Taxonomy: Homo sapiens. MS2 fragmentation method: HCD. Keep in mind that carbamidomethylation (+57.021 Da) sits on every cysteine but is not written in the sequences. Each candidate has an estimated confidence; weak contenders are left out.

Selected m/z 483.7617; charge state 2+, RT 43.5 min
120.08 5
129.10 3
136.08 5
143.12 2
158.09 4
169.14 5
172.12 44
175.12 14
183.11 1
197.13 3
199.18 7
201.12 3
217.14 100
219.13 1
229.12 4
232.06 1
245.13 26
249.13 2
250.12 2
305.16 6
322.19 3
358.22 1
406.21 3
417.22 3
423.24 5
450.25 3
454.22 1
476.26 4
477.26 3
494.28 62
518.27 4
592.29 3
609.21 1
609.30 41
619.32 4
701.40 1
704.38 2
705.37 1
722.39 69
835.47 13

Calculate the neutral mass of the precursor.
965.509 Da, the result of (m/z minus 1.00728) times 2.

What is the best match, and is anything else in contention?
MLLDATFR
Chance of being right: 99%

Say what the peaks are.
m/z 175.12: y1 +R
m/z 322.19: y2 +F
m/z 423.24: y3 +T
m/z 494.28: y4 +A
m/z 609.30: y5 +D
m/z 722.39: y6 +L
m/z 835.47: y7 +L
m/z 245.13: b2 +ML
m/z 358.22: b3 +L
m/z 158.09: y1-17
m/z 305.16: y2-17
m/z 406.21: y3-17
m/z 476.26: y4-18
m/z 704.38: y6-18
m/z 217.14: a2
m/z 201.12: int(LD-28)
m/z 229.12: int(LD)
m/z 249.13: int(TF)
m/z 120.08: imm F

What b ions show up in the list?
b2 and b3.

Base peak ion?
Ion a2 is the peak at m/z 217.14: the first 2 residues (ML), charge 1+, minus CO.

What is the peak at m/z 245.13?
m/z 245.13 represents b2, namely the first 2 residues (ML), charge 1+.